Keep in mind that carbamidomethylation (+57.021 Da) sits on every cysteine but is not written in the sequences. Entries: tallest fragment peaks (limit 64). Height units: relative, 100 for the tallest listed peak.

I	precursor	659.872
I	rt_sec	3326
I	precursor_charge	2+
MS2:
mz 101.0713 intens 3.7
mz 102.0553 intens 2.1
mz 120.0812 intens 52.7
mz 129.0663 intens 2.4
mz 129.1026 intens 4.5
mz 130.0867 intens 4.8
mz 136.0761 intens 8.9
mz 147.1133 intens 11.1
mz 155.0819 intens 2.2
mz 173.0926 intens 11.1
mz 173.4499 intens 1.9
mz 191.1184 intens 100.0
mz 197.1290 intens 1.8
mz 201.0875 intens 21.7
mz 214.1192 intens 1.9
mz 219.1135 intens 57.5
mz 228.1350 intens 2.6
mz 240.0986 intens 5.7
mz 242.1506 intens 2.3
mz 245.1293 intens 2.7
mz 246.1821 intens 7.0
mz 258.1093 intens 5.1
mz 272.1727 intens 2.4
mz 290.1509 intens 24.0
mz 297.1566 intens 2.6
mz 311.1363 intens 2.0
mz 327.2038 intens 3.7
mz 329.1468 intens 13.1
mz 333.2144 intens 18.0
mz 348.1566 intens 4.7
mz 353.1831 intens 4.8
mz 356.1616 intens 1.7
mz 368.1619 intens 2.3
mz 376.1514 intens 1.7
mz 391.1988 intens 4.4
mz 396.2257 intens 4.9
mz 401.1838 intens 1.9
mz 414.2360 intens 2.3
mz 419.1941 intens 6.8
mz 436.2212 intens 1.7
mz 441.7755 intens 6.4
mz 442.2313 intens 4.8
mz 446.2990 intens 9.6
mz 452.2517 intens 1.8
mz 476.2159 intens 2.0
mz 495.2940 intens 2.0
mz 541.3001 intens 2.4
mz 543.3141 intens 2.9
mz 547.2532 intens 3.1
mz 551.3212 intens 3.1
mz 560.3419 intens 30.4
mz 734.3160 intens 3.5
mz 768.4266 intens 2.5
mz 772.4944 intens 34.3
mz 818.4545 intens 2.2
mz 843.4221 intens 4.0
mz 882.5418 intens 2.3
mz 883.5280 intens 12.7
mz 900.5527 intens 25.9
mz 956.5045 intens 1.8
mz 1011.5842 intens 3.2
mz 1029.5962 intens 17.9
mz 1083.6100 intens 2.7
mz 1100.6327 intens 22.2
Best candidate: AFAEQLVNLSVK, 99%
PTMs: none; Share of listed intensity explained: 89%; Backbone bonds with an ion: 9 of 11; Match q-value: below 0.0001; Precursor neutral mass: 1317.729 Da; Residues the ladder does not order: A1-F2, L6-V7
Peak labels: a2 (191.1184), b2 (219.1135), F immonium (120.0812), y7 (772.4944), y5 (560.3419), y8 (900.5527), b3 (290.1509), y10 (1100.6327), internal AE (201.0875), y3 (333.2144), y9 (1029.5962), internal AEQ (329.1468), y8-17 (883.5280), y1 (147.1133), internal AE-28 (173.0926), y4 (446.2990), y2 (246.1821), b4 (419.1941), y8-18^2+ (441.7755), internal EQ-18 (240.0986), internal EQ (258.1093), internal AEQL (442.2313), y1-17 (130.0867), internal FAE (348.1566), y1-18 (129.1026), a4 (391.1988), Q immonium (101.0713), internal LVN (327.2038), y9-18 (1011.5842), b5 (547.2532), y5-17 (543.3141), y10-17 (1083.6100), internal NL (228.1350), y8-18 (882.5418), internal QL (242.1506), internal VNLS (414.2360), E immonium (102.0553), internal FAEQ (476.2159), internal AEQ-18 (311.1363), internal VN (214.1192), b4-18 (401.1838)

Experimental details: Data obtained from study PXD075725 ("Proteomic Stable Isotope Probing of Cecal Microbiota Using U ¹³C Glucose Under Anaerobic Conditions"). Sample conditions: organism: mouse cecal microbiota; treatment: 100% U-13C glucose labelling; medium: deoxygenated M9 medium with 0.3 g/L sodium thioglycolate; setting: anaerobic incubation. Proteins were subjected to digestion with trypsin. Instrument and fragmentation method: Orbitrap Fusion Lumos, HCD.